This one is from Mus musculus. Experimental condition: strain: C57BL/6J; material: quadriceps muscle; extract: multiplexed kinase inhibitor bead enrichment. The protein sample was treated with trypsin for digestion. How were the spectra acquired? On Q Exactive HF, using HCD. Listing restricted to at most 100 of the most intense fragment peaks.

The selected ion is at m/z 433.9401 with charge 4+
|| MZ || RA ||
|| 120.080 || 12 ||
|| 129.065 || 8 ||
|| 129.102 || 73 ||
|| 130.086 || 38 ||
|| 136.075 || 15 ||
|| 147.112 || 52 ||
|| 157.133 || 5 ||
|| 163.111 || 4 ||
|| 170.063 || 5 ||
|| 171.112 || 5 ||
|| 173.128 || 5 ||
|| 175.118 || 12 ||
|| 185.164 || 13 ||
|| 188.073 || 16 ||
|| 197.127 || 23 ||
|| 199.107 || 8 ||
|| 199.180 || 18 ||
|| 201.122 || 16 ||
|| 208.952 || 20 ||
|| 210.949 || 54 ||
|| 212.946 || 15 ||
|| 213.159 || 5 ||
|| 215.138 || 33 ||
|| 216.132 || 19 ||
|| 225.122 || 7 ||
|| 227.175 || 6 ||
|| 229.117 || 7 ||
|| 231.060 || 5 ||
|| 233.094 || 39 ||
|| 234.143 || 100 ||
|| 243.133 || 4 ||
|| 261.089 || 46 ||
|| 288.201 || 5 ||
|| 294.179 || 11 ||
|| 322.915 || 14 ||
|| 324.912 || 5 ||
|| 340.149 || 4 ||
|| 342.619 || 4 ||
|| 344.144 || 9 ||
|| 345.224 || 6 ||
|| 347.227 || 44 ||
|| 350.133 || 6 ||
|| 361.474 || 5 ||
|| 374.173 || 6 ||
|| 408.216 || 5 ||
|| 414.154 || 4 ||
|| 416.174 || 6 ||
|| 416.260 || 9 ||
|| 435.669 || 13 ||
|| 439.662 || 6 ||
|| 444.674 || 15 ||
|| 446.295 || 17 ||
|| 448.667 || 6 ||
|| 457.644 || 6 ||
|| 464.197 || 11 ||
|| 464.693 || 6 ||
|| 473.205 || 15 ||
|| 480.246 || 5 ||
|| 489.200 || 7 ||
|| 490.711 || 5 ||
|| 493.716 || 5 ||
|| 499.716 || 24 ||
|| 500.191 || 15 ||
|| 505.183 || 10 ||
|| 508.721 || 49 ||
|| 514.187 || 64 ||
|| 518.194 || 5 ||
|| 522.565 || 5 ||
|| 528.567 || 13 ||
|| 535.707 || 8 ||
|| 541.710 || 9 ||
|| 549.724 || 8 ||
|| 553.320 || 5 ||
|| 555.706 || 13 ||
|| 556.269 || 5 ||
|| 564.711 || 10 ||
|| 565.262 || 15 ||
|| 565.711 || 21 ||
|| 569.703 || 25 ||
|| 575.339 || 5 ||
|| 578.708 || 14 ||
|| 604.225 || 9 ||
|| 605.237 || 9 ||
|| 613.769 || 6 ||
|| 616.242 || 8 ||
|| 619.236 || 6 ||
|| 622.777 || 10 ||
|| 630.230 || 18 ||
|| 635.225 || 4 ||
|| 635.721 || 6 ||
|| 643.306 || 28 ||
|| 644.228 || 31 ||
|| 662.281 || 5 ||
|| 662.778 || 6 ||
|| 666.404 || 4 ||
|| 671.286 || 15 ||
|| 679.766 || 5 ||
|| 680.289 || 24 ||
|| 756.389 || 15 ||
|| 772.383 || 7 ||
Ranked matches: {"MEIDDLASNMEVISK with a calcium ion in place of two protons (+37.947 Da) (unlocalised)": "probable, 90%"}
Protein: Myosin-1 (Myh1, Q5SX40)
Fragment ions:
m/z 129.102: y1-H2O
m/z 130.086: y1-NH3
m/z 147.112: y1
m/z 215.138: y4-NH3++
m/z 216.132: y2-H2O
m/z 233.094: a2
m/z 234.143: y2
m/z 261.089: b2
m/z 344.144: internal-IDD
m/z 347.227: y3
m/z 374.173: b3
m/z 446.295: y4
m/z 464.197: y8-H2O++
m/z 464.693: y8-NH3++
m/z 473.205: y8++
m/z 489.200: b4
m/z 499.716: y9-H2O++
m/z 508.721: y9++
m/z 565.262: y10++
m/z 604.225: b5
m/z 613.769: y11-H2O++
m/z 622.777: y11++
m/z 671.286: y12-H2O++
m/z 680.289: y12++